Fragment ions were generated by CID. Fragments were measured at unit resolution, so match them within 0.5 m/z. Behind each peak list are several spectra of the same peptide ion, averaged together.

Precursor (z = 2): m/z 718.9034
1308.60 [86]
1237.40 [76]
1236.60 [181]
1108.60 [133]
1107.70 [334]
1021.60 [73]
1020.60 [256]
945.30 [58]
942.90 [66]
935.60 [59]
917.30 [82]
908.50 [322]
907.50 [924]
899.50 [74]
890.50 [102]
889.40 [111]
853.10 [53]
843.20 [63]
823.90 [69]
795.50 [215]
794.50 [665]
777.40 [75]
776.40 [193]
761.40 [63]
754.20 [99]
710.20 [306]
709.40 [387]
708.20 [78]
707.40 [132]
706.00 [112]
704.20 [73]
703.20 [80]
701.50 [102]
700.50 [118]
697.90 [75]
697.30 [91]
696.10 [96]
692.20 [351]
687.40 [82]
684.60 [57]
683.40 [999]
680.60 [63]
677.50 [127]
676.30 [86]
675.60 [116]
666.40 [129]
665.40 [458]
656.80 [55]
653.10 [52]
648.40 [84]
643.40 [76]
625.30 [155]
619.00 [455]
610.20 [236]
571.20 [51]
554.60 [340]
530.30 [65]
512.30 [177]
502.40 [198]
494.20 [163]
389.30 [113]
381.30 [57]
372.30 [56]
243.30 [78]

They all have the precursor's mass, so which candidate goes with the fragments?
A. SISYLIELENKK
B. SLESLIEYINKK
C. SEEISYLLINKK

B fits best.

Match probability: 0.99
Annotation: 907.50 (y7); 794.50 (y6); 665.40 (y5); 619.00 (y10²⁺); 709.40 (p-H2O²⁺); 554.60 (y9²⁺); 1107.70 (y9); 908.50 (y7 13C); 1020.60 (y8); 795.50 (y6 13C); 502.40 (y4); 776.40 (y6-H2O); 1236.60 (y10); 512.30 (b5-H2O); 625.30 (b6-H2O); 1108.60 (y9 13C); 666.40 (y5 13C); 675.60 (y11²⁺); 389.30 (y3); 648.40 (y5-NH3); 643.40 (b6); 1237.40 (y10 13C); 1021.60 (y8 13C); 530.30 (b5); 935.60 (b8); 372.30 (y3-NH3)